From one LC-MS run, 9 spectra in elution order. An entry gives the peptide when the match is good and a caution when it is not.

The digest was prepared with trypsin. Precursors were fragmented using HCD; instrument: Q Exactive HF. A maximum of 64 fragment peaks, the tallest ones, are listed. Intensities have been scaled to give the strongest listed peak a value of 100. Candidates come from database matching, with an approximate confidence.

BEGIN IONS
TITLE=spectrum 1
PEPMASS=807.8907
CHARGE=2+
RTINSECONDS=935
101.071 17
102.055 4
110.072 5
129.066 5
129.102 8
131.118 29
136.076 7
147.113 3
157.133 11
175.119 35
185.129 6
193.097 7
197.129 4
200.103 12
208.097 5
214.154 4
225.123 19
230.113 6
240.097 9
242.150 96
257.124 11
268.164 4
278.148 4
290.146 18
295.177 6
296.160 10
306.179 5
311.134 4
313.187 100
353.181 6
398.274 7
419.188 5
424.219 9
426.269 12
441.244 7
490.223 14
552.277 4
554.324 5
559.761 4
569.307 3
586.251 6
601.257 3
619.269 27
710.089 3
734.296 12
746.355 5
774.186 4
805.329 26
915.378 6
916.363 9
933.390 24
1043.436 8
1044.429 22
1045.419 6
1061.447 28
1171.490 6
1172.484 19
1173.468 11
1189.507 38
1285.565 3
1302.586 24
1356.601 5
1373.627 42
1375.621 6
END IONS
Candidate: no reliable match
Observed mass: 1613.767 Da

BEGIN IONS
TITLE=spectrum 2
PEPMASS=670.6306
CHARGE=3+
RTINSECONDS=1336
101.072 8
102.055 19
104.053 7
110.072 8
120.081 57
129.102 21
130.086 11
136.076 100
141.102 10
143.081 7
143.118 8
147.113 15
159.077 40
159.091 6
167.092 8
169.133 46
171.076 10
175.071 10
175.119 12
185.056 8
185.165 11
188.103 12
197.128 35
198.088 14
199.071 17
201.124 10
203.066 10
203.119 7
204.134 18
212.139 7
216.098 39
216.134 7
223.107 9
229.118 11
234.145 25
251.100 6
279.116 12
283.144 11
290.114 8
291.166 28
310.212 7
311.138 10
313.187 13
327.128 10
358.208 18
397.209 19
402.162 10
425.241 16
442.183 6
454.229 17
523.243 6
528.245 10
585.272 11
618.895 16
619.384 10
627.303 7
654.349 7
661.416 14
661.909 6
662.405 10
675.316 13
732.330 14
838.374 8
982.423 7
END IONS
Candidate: NTEPVLDSD[+57.0215]GSYFMYSK (doubtful, 25%); else NTEPVLD[+57.0215]SDGSYFMYSK (doubtful, 25%); else NTE[+57.0215]PVLDSDGSYFMYSK (doubtful, 10%); else something unlisted (tentative, 40%)
The site of the modification is ambiguous.
Observed mass: 2008.870 Da
Peaks accounted for, assuming the first:
imm(E)	102.055
imm(M)	104.053
imm(F)	120.081
y1-H2O	129.102
y1-NH3	130.086
imm(Y)	136.076
y1	147.113
a2	188.103
b2-H2O	198.088
b2-NH3	199.071
b2	216.098
y2-H2O	216.134
y2	234.145
internal PVL	310.212
b3-H2O	327.128
y3	397.209
internal PVLD	425.241
y4	528.245
b6	654.349
y5	675.316
y6	838.374
y8	982.423

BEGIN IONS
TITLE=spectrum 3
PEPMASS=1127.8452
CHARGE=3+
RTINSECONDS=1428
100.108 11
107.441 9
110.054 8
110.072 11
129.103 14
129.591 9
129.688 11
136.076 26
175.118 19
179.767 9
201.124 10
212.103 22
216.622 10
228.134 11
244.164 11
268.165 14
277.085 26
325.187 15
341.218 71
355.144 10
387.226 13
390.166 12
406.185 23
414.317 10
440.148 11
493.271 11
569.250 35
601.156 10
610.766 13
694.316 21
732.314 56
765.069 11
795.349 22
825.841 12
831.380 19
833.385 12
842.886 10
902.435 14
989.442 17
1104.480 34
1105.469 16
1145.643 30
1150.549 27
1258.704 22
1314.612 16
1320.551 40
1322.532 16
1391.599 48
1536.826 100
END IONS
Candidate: ATLTSDKSSSTAYMDLSSLTSEDSAVYYC[+57.0215]AR isolated at M+1 (fairly confident, 85%); else ATLTVDTSSSSAYM[+15.9949]QLSSLTSEDSAVYYC[+57.0215]AR isolated at M+1 (doubtful, 5%)
More than one peptide fits the precursor and some of the fragments.
Chemical formula: C141H222N36O56S2
Observed mass: 3380.514 Da (M+1 peak)
Peaks accounted for, assuming the first:
imm(Y)	136.076
y1	175.118
b3-H2O	268.165
b4	387.226
y3	406.185
y4	569.250
y5	732.314
y6	831.380
y8	989.442
y9	1104.480
b12	1150.549
y11	1320.551

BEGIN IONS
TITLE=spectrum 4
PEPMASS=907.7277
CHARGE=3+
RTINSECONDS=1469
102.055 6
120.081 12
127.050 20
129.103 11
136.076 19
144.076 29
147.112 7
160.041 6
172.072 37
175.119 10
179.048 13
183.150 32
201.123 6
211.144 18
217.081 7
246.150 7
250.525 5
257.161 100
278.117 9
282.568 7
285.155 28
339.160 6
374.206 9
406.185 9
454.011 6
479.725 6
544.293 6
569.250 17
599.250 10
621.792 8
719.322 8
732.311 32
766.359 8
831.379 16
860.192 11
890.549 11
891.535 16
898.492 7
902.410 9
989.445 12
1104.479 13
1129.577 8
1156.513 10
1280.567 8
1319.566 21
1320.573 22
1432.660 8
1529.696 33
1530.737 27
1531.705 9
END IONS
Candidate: SSSTAYM[+15.9949]ELNSLTSEDSAVYYC[+57.0215]AR (fairly confident, 90%)
Chemical formula: C113H173N29O45S2
Observed mass: 2720.161 Da
Peaks accounted for:
imm(E)	102.055
imm(Y)	136.076
y1	175.119
y3	406.185
y4	569.250
y5	732.311
y6	831.379
y7	902.410
y8	989.445
y9	1104.479
y11	1320.573

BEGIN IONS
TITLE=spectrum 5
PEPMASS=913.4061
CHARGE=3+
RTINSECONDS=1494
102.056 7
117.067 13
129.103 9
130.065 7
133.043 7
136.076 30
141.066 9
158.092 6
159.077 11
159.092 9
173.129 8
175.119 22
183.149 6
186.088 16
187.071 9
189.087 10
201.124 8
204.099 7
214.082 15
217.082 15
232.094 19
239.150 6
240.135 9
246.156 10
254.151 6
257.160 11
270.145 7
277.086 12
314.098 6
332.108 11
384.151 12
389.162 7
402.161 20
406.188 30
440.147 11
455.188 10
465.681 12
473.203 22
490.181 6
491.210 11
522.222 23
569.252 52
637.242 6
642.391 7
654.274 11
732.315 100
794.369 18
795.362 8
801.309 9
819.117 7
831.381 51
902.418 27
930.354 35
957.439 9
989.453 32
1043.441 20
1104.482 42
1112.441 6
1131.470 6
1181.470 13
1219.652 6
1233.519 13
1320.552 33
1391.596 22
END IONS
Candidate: SSSTAHM[+15.9949]ELRSLTSEDSAVYYC[+57.0215]AR isolated at M+1 (fairly confident, 85%); else something unlisted (doubtful, 15%)
Chemical formula: C112H177N33O43S2
Observed mass: 2737.196 Da (M+1 peak)
Peaks accounted for:
imm(E)	102.056
imm(C(cam))	133.043
imm(Y)	136.076
internal SA-H2O	141.066
y1-NH3	158.092
internal SA	159.077
internal SL-CO	173.129
y1	175.119
internal ST	189.087
internal SL	201.124
internal SE	217.082
y2	246.156
internal M[+15.9949]E	277.086
internal SED-H2O	314.098
internal SED	332.108
y3-NH3	389.162
y3	406.188
y4	569.252
y5	732.315
y6	831.381
y7	902.418
y8	989.453
y9	1104.482
y10	1233.519
y11	1320.552

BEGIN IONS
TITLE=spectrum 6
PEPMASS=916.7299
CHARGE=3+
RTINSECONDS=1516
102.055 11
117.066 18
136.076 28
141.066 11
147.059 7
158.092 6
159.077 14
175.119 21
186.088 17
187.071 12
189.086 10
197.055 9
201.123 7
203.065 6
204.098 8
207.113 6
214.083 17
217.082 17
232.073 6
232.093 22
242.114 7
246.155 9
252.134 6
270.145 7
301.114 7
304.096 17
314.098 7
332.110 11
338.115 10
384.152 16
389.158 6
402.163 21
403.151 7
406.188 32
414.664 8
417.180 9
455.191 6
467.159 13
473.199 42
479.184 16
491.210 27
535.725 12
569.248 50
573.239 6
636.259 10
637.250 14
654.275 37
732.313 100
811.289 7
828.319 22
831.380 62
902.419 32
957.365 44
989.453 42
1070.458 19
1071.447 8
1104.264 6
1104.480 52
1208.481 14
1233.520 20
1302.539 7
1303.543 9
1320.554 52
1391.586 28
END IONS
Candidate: [+57.0215]-SSSATYM[+15.9949]QLSTPTSEDSAVYYC[+57.0215]AR (leaning, 65%); else [+57.0215]-SSSATYMQLSTP[+15.9949]TSEDSAVYYC[+57.0215]AR (doubtful, 10%); else something unlisted (doubtful, 25%)
The site of the modification is ambiguous.
Observed mass: 2747.168 Da
Peaks accounted for, assuming the first:
imm(E)	102.055
a1	117.066
imm(Y)	136.076
internal SA-H2O	141.066
y1-NH3	158.092
internal SA	159.077
y1	175.119
internal ST	189.086
internal LS	201.123
internal DS	203.065
a2	204.098
b2-H2O	214.083
internal SE	217.082
internal C[+57.0215]A	232.073
b2	232.093
y2	246.155
b3-H2O	301.114
internal SED-H2O	314.098
internal SED	332.110
y3-NH3	389.158
y3	406.188
b5-H2O	473.199
b5	491.210
y4	569.248
b6-H2O	636.259
b6	654.275
y5	732.313
y6	831.380
y7	902.419
y8	989.453
y9	1104.480
y10	1233.520
y11	1320.554

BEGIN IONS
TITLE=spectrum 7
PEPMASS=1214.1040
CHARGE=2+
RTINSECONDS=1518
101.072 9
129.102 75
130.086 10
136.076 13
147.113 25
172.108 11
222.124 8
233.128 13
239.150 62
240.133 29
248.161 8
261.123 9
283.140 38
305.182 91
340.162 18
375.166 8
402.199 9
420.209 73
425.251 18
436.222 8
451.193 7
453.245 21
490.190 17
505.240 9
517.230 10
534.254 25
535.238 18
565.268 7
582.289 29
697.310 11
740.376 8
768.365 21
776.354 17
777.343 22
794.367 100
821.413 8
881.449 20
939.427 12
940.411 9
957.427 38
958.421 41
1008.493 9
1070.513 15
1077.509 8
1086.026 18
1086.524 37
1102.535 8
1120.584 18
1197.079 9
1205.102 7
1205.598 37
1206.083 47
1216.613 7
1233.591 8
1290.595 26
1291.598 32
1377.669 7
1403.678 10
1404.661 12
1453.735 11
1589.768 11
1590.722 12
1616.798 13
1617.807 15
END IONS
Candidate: QKPGQGLEWIGYIYPYNDGTK (leaning, 75%); else something unlisted (doubtful, 25%)
Observed mass: 2426.193 Da
Peaks accounted for:
a1	101.072
y1-H2O	129.102
y1-NH3	130.086
imm(Y)	136.076
y1	147.113
internal YP-CO	233.128
b2-H2O	239.150
b2-NH3	240.133
y2	248.161
internal YP	261.123
internal PGQ	283.140
y3	305.182
internal PGQG	340.162
internal PYN	375.166
y4-H2O	402.199
y4	420.209
internal PGQGL	453.245
internal PYND	490.190
y5-NH3	517.230
y5	534.254
internal PGQGLE	582.289
y6	697.310
y7-H2O	776.354
y7-NH3	777.343
y7	794.367
b8-NH3	821.413
y8-H2O	939.427
y8-NH3	940.411
y8	957.427
y9	1070.513
y19-NH3++	1077.509
y19++	1086.026
y19++ iso1	1086.524
b10-NH3	1120.584
precursor-H2O++	1205.102
precursor-NH3++	1205.598
y10	1233.591
y11	1290.595
y11 iso1	1291.598
y12	1403.678
b13-NH3	1453.735
y13	1589.768
b14-NH3	1616.798
b14-NH3 iso1	1617.807

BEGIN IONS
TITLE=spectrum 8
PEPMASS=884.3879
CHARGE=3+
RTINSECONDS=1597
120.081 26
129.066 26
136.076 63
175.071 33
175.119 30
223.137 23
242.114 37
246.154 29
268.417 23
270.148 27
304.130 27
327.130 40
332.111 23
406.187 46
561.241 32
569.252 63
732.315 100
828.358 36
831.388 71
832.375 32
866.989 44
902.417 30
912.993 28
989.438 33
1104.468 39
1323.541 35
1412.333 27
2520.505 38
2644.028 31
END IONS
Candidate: SSSTAYM[+15.9949]GLSNLTSEDSAVYYC[+57.0215]AR isolated at M+2 (fairly confident, 90%)
Chemical formula: C110H169N29O43S2
Observed mass: 2650.142 Da (M+2 peak)
Peaks accounted for:
imm(Y)	136.076
b2	175.071
y1	175.119
y2	246.154
internal SED	332.111
y3	406.187
y4	569.252
y5	732.315
y6	831.388
y7	902.417
y8	989.438
y9	1104.468

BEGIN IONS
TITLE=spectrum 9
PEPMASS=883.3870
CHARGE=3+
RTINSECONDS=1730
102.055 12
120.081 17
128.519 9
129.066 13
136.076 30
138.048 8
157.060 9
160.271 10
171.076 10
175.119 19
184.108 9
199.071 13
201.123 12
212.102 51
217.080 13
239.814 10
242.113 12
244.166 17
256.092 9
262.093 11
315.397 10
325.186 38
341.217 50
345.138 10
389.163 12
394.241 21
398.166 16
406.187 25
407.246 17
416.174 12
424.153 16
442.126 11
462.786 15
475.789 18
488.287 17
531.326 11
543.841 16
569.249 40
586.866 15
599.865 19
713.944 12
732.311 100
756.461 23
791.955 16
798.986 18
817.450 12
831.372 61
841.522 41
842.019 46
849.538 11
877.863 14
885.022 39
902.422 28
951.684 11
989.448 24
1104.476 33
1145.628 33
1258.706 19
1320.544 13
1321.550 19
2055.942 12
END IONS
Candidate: SSSTAYMQ[+0.9840]LSSLASEDSAVYYC[+57.0215]AR (fairly confident, 85%); else something unlisted (doubtful, 15%)
Chemical formula: C111H170N28O43S2
Observed mass: 2647.139 Da
Peaks accounted for:
imm(E)	102.055
imm(Y)	136.076
b2-H2O	157.060
y1	175.119
b4-H2O	345.138
y3-NH3	389.163
y3	406.187
b5-H2O	416.174
internal YMQ[+0.9840]	424.153
y4	569.249
y5	732.311
y6	831.372
y7	902.422
y8	989.448
y9	1104.476
y11	1320.544
y11 iso1	1321.550